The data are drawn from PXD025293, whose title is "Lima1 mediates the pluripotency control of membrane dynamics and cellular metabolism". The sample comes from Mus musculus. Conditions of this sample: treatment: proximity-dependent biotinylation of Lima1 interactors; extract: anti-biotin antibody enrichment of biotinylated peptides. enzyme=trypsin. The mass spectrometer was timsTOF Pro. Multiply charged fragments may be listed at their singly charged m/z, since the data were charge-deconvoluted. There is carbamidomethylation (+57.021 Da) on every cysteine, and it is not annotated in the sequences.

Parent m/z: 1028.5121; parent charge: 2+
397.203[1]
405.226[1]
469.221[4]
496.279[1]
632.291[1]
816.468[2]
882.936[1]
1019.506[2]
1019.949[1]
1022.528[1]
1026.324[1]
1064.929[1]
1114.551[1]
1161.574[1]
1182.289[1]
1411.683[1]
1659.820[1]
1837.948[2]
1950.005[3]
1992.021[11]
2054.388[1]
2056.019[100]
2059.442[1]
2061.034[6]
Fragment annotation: 397.203 [y3 +YSK], 496.279 [y4 +V], 1837.948 [y15], 469.221 [b4], 632.291 [b5 +Y], 1659.820 [b14], 405.226 [b4-CH4SO], 1019.506 [precursor-H2O^2+], 2056.019 [precursor]
Assignment: AM(+15.99)HLYEACLTLLQVYSK
Assignment confidence: highly likely
Formula: C92H146N22O27S2
Calculated mass: 2055.0169 Da
Explained intensity: 77%
Bonds covered: 5 of 16
Neutral mass: 2055.010 Da
Residues the ladder does not order: A1-M2, H3-L4, E6-Q13, Y15-K17